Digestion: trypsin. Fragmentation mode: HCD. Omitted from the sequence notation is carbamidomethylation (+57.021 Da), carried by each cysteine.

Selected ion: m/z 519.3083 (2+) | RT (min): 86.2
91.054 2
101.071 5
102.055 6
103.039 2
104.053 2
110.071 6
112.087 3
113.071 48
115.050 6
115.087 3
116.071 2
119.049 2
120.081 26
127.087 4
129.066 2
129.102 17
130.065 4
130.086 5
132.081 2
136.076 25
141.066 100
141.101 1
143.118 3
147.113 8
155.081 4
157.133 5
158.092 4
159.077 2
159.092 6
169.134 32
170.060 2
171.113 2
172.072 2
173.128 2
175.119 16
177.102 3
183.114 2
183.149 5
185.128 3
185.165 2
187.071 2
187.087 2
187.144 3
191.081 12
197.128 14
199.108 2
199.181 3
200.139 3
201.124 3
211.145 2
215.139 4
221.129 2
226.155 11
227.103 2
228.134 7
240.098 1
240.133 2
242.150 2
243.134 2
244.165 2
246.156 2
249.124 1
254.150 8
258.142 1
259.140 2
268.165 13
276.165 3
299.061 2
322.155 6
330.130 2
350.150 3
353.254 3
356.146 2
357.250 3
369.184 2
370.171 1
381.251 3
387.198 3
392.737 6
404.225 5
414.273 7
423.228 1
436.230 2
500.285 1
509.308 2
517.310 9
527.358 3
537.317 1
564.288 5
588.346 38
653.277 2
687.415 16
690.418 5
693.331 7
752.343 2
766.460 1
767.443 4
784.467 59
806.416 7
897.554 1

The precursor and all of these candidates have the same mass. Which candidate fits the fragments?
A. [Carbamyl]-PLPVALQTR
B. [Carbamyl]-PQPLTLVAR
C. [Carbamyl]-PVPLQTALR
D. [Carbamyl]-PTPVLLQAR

(A)
How many b and y ions match? 11 for A, 4 for B, 5 for C and 4 for D.

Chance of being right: 0.99
Annotated peaks: imm. Q 101.07, imm. R-NH3 112.09, a1 113.07, b1 141.07, int(VA-CO) 143.12, int(AL-CO) 157.13, y1-NH3 158.09, int(PV-CO) 169.13, int(VA) 171.11, y1 175.12, int(LP-CO) 183.15, int(AL) 185.13, int(PV) 197.13, int(LP) 211.15, a2 226.16, int(LQ) 242.15, b2 254.15, y2-NH3 259.14, int(PVA) 268.17, y2 276.17, int(LPVA) 381.25, y3-NH3 387.20, y7^2 392.74, y3 404.23, y4-NH3 500.29, int(PVALQ) 509.31, y4 517.31, y5 588.35, y6 687.42, y7-H2O 766.46, y7-NH3 767.44, y7 784.47, y8 897.55